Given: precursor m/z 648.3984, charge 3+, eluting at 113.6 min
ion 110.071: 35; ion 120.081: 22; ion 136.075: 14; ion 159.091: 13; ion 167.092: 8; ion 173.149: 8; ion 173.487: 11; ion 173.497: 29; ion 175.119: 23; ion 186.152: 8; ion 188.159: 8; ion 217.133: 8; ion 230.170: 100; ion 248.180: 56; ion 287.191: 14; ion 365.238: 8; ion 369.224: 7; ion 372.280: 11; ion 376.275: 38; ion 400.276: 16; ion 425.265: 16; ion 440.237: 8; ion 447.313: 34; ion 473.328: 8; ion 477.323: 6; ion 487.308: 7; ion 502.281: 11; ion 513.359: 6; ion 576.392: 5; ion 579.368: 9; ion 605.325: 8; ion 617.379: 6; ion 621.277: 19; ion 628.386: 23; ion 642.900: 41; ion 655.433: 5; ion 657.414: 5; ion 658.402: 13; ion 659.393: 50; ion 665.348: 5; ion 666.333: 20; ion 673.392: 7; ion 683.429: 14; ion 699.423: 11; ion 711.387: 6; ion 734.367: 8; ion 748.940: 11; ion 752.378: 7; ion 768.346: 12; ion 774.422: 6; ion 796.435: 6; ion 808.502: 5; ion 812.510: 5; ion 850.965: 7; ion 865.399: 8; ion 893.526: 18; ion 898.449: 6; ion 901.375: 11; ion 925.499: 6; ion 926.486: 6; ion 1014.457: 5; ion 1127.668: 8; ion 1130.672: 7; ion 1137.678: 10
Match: [TMT6plex]-GIIN[Deamidated]AIK[TMT6plex]DPDAK[TMT6plex]
Conf.: 0.99
Modified residues: a TMT 6/10/11-plex tag on the N-terminus, deamidation on N4, a TMT 6/10/11-plex tag on K7 and a TMT 6/10/11-plex tag on K12 | Chemical formula: C79[13C]12H154N17[15N]3O25 | Calculated mass: 1942.1708 Da | Error: +1.3 ppm | Cleavages seen: 10 of 11 | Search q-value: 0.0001
Annotated peaks: 230.170 [whole tag]; 287.191 [b1]; 372.280 [a2]; 376.275 [y1]; 400.276 [b2]; 447.313 [y2]; 513.359 [b3]; 628.386 [b4]; 642.900 [b8^2+]; 657.414 [internal-N[Deamidated]AIK[TMT6plex]]; 658.402 [y8^2+]; 659.393 [y4]; 683.429 [internal-IK[TMT6plex]DP]; 699.423 [b5]; 748.940 [b10^2+]; 774.422 [y5]; 812.510 [b6]

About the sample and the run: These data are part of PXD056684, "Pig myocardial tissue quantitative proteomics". The sample analysed here came from Sus scrofa domesticus. Protease used: trypsin. Spectra were recorded on Orbitrap Fusion using HCD fragmentation.